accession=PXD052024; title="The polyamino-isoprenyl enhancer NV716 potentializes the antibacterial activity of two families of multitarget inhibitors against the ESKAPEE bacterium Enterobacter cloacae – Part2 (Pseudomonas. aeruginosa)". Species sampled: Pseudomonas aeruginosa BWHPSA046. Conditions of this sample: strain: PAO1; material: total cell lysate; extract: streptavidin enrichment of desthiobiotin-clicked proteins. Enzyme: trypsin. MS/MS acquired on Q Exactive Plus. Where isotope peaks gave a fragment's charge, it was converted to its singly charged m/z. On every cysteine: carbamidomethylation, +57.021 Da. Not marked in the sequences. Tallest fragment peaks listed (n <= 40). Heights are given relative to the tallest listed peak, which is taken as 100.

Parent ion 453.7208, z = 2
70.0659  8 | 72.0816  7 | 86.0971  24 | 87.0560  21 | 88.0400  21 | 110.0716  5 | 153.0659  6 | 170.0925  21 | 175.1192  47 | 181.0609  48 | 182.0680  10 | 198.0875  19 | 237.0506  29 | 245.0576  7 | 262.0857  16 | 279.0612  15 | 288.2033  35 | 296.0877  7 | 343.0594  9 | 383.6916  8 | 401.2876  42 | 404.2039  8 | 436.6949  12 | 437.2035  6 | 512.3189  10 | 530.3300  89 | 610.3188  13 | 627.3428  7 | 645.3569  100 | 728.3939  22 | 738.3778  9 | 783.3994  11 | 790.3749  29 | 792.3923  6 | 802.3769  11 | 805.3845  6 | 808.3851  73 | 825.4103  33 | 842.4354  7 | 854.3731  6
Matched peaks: 645.36 (y5) | 530.33 (y4) | 175.12 (y1) | 401.29 (y3) | 288.20 (y2) | 86.10 (immonium L/I) | 728.39 (y6-CH4SO) | 88.04 (immonium D) | 87.06 (a1) | 198.09 (b2-CH4SO) | 262.09 (b2) | 512.32 (y4-H2O) | 627.34 (y5-H2O) | 245.06 (b2-NH3) | 792.39 (y6)
Candidates: {"NM[Oxidation]DELLR": "high"}
Formula: C36H63N11O14S
Calculated mass: 905.4277 Da
Precursor mass error: -0.7 ppm
Share of listed intensity explained: 54%
Bonds covered: 6 of 6
Source protein: Thioredoxin peroxidase (tsaA_2, A0A071LCV2)
Organism: Pseudomonas aeruginosa
Neutral mass: 905.427 Da
Order not shown by the fragments: none